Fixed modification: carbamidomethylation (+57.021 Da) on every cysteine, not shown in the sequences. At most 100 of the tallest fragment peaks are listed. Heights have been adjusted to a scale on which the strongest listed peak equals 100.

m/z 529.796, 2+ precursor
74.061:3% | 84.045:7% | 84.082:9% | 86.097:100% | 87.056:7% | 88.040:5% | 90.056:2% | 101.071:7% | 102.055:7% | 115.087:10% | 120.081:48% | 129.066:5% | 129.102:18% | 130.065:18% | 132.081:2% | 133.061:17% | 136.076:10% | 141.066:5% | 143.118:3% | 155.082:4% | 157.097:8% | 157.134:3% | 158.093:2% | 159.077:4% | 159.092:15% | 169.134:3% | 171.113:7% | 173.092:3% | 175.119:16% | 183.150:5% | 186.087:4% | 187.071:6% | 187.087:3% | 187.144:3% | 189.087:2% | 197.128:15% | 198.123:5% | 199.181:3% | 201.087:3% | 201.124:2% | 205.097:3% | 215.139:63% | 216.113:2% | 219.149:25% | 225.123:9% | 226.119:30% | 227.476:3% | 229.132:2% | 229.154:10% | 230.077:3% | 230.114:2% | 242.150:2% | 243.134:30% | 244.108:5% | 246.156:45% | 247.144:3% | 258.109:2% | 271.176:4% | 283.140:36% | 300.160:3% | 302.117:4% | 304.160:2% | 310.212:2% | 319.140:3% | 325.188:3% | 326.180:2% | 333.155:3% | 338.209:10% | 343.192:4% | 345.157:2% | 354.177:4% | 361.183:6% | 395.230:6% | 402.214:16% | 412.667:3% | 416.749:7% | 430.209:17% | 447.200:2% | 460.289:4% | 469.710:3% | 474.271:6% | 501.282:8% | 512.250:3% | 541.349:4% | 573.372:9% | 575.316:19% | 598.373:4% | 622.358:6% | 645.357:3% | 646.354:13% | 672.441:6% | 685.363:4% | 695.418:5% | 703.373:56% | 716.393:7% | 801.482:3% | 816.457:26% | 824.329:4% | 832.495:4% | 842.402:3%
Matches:
#1 ELLGATLDAR | 0.99
Mods: none
Chemical formula: C45H79N13O16
Calculated monoisotopic mass: 1057.5768 Da
Matched intensity: 49%
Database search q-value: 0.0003
Protein's organism: Myxococcus xanthus
Observed mass: 1057.577 Da
Ions assigned:
ion	m/z
imm(L/I)	86.097
a2	215.139
y7	703.373
y2	246.156
b2	243.134
y8	816.457
y5	575.316
y1	175.119
y6	646.354
b3-H2O	338.209
b2-H2O	225.123
internal-LG	171.113
internal-GA-CO	101.071
a1	102.055
imm(E-H2O)	84.045
y4	474.271
internal-DA	187.071
b4-H2O	395.230
y3	361.183
internal-GA	129.066
imm(D)	88.040
internal-AT-H2O	155.082
y7-H2O	685.363
internal-DA-CO	159.077
internal-AT	173.092
imm(T)	74.061
internal-LG-CO	143.118
y1-NH3	158.093
internal-LGA	242.150
internal-GAT	230.114
y2-NH3	229.132

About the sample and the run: Sample from Myxococcus xanthus DK 1622. Sample conditions: strain: DK1622 derivative. Enzyme used for proteolysis: trypsin. Measurements were performed with Q Exactive as the instrument.